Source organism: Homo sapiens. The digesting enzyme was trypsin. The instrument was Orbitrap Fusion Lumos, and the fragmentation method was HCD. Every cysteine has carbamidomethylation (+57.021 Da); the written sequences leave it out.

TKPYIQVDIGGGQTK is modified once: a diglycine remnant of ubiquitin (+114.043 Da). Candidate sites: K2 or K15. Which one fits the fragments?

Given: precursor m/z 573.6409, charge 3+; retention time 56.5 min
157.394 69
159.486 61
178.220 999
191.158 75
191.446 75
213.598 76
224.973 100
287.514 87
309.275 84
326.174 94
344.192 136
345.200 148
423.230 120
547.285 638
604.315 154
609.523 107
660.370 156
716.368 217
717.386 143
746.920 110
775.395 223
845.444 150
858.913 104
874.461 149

What is seen for y7 at 660.370, y8 at 775.395 and b6 at 845.444 fits K2 and does not fit K15. Site = K2; peptide = TK(gg)PYIQVDIGGGQTK.

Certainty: 99%
Fragment ions: {"547.285": "y6", "775.395": "y8", "660.370": "y7", "604.315": "b4", "845.444": "b6", "874.461": "y9", "717.386": "b5", "344.192": "b2", "423.230": "b6²⁺"}